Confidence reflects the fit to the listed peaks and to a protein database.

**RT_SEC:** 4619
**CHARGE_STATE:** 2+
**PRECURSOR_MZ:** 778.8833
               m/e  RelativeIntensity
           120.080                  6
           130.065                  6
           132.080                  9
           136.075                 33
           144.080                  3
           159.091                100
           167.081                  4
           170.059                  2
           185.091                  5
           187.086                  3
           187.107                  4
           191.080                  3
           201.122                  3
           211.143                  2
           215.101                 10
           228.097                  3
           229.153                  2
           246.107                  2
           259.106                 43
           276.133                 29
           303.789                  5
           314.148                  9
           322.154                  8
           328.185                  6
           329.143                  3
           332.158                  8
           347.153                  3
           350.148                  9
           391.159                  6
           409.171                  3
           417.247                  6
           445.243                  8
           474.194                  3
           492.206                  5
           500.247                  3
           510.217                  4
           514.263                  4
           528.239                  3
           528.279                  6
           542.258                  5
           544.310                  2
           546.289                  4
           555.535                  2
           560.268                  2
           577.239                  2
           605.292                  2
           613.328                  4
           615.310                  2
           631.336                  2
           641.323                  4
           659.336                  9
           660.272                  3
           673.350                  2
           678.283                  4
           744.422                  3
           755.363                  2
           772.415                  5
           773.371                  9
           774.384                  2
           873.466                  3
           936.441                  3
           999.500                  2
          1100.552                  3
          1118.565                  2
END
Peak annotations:
ion	m/z
imm(F)	120.08
imm(Y)	136.08
imm(W)	159.09
int PS-H2O	167.08
int PS	185.09
a2	187.11
int LP	211.14
b2	215.10
int TSG-H2O	228.10
int TSG	246.11
y2	276.13
int PSF-H2O	314.15
int YW-CO	322.15
b3	328.19
int PSF	332.16
int TSGT	347.15
int YW	350.15
int SGTY	409.17
int LPSF	445.24
int PSFLT	546.29
b6-H2O	641.32
b6	659.34
a7	744.42
b7	772.42
b8	873.47
b10-H2O	999.50
b11-H2O	1100.55
b11	1118.57
Call: VDLPSFLTSGTYWA - near certain
Modifications: none
Molecular formula: C74H105N15O22
Precursor mass error: -2.4 ppm
Matched intensity: 62%
Bonds covered: 7 of 13
Precursor neutral mass: 1555.752 Da
Order taken from the database: V1-D2, P4-F6, S9-T11, W13-A14

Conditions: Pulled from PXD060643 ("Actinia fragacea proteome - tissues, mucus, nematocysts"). Organism(s): Actinia fragacea. Sample conditions: extract: SDT buffer protein extract, trypsin digest. Peptides were produced with trypsin as the protease. The peptide ions were fragmented by HCD; the mass spectrometer was Q Exactive HF.